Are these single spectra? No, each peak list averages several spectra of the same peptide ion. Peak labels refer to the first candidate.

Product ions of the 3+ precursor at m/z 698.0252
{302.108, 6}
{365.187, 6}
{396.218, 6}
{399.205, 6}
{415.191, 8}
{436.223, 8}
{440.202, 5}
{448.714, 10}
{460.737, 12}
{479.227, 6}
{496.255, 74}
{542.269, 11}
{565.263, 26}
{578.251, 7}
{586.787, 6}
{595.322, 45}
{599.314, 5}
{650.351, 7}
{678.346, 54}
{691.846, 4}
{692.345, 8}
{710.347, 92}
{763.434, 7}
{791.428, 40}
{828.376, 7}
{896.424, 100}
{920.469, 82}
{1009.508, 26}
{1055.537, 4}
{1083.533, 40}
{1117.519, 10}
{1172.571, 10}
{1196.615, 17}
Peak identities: 302.108 int(WD), 365.187 b_3, 396.218 b_7(2+), 399.205 y_3, 415.191 int(LWD), 436.223 b_4, 440.202 y_7-17(2+), 448.714 y_7(2+), 460.737 b_8(2+), 479.227 y_4-17, 496.255 y_4, 542.269 b_9(2+), 565.263 b_5, 578.251 int(YLWD), 586.787 y_9(2+), 595.322 y_5, 650.351 a_6, 678.346 b_6, 691.846 b_11(2+), 692.345 parent-17(3+), 710.347 y_6, 763.434 a_7, 791.428 b_7, 896.424 y_7, 920.469 b_8, 1009.508 y_8, 1055.537 a_9, 1083.533 b_9, 1172.571 y_9, 1196.615 b_10
Possible peptides:
* HNIAELLEYLWDVPSHR (confidence 0.99)
PTMs: none

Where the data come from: The sample derives from Zea mays. The peptide ions were fragmented by CID.